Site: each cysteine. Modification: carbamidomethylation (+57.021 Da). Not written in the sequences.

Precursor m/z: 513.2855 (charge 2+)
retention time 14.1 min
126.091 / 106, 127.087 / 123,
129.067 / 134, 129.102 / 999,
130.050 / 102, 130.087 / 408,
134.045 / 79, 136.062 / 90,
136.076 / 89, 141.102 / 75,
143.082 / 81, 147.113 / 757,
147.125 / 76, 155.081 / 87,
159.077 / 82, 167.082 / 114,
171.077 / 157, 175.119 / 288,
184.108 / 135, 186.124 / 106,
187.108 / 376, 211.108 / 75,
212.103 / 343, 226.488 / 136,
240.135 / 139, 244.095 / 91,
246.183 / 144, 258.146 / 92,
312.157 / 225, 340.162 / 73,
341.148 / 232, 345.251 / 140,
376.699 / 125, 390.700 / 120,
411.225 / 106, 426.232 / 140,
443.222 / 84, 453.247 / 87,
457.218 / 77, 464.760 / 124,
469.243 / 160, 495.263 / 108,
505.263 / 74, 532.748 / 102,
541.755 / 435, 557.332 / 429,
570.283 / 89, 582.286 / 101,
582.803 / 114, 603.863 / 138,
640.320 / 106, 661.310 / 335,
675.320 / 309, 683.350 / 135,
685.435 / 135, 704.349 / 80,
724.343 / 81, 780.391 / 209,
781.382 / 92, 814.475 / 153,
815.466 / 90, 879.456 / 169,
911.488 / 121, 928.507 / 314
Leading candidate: PNEKPDVVK, 0.99
Elemental formula: C45H76N12O15
Calculated monoisotopic mass: 1024.5553 Da
Matched intensity: 49%
Protein match: Ribosomal protein S15 (RPS15, A0ABP0BRX5)
Position in protein: 77-85
Measured neutral mass: 1024.556 Da
Peak identities:
126.091 / 106 = unknown, 127.087 / 123 = unknown,
129.067 / 134 = unknown, 129.102 / 999 = y1-H2O,
130.050 / 102 = unknown, 130.087 / 408 = y1-NH3,
134.045 / 79 = unknown, 136.062 / 90 = unknown,
136.076 / 89 = unknown, 141.102 / 75 = unknown,
143.082 / 81 = unknown, 147.113 / 757 = y1,
147.125 / 76 = unknown, 155.081 / 87 = unknown,
159.077 / 82 = unknown, 167.082 / 114 = unknown,
171.077 / 157 = unknown, 175.119 / 288 = unknown,
184.108 / 135 = a2, 186.124 / 106 = unknown,
187.108 / 376 = unknown, 211.108 / 75 = unknown,
212.103 / 343 = b2, 226.488 / 136 = unknown,
240.135 / 139 = unknown, 244.095 / 91 = unknown,
246.183 / 144 = y2, 258.146 / 92 = unknown,
312.157 / 225 = internal PDV, 340.162 / 73 = unknown,
341.148 / 232 = b3, 345.251 / 140 = y3,
376.699 / 125 = unknown, 390.700 / 120 = b7 2+,
411.225 / 106 = internal PDVV, 426.232 / 140 = unknown,
443.222 / 84 = unknown, 453.247 / 87 = unknown,
457.218 / 77 = unknown, 464.760 / 124 = y8 2+,
469.243 / 160 = b4, 495.263 / 108 = unknown,
505.263 / 74 = unknown, 532.748 / 102 = unknown,
541.755 / 435 = unknown, 557.332 / 429 = y5,
570.283 / 89 = unknown, 582.286 / 101 = unknown,
582.803 / 114 = unknown, 603.863 / 138 = unknown,
640.320 / 106 = unknown, 661.310 / 335 = unknown,
675.320 / 309 = unknown, 683.350 / 135 = unknown,
685.435 / 135 = y6, 704.349 / 80 = unknown,
724.343 / 81 = unknown, 780.391 / 209 = b7,
781.382 / 92 = unknown, 814.475 / 153 = y7,
815.466 / 90 = unknown, 879.456 / 169 = b8,
911.488 / 121 = y8-NH3, 928.507 / 314 = y8

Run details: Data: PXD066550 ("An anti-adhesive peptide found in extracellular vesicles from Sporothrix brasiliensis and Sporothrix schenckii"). Sample from Sporothrix sp. Peptides were produced with trypsin as the protease. Instrument and fragmentation method: Orbitrap Exploris 480, HCD.